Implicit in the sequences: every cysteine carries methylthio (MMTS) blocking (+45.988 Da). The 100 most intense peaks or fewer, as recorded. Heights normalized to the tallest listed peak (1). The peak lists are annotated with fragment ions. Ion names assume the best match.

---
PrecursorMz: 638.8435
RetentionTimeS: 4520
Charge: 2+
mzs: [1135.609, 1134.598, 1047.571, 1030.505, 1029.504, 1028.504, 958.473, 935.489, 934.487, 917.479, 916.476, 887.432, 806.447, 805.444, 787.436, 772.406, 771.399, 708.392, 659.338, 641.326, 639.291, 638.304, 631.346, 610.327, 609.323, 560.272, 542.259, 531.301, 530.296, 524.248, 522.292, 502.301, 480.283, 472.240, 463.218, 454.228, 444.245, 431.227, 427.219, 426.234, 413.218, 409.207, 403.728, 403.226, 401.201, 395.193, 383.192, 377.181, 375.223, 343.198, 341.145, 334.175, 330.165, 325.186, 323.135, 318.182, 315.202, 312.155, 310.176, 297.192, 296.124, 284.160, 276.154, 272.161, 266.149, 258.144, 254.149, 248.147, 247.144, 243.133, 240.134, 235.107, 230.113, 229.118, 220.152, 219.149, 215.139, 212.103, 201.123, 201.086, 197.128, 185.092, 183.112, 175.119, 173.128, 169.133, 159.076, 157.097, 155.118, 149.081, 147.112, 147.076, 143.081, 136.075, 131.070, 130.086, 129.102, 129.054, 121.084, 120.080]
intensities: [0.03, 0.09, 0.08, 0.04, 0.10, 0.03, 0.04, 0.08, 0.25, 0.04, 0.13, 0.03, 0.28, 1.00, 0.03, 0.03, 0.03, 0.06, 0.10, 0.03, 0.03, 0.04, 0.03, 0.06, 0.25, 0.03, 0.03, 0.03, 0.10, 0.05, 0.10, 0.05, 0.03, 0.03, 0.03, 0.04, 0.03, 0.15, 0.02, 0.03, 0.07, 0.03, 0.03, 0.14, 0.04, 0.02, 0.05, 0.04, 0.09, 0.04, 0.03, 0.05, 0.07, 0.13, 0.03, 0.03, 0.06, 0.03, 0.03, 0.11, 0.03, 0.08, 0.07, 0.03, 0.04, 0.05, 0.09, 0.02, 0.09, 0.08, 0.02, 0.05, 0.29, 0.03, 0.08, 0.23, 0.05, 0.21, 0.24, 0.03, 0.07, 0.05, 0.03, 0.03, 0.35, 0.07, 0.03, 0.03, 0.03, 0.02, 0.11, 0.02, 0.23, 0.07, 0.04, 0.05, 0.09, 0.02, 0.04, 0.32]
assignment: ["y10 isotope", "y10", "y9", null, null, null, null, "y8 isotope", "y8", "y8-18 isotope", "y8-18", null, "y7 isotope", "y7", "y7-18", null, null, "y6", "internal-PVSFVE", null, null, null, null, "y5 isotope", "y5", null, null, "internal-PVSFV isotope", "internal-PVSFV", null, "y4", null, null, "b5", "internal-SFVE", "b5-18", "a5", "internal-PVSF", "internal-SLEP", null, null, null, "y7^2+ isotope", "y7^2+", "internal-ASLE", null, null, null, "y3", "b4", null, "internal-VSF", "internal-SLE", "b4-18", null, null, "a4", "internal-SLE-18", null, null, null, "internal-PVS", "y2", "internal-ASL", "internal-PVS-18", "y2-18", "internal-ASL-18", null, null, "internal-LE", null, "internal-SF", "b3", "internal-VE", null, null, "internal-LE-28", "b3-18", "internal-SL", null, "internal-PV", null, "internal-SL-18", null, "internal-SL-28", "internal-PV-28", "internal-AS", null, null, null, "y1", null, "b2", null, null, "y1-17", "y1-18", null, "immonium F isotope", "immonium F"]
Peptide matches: {"AASLEPVSFVEK": "firm, 99%"}
Elemental formula: C58H93N13O19; Calculated monoisotopic mass: 1275.6711 Da; Bond coverage: 10 of 11; Neutral mass: 1275.672 Da
Apparently also in the isolation window: FVAADGYAGLYK (2+), giving b2 247.144, y2 310.176, b3 318.182, y4 480.283, y7 771.399, y10 1028.504

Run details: The biological source of the sample is Marchantia polymorpha. Digestion protease: trypsin. Instrument: Orbitrap Exploris 480, HCD.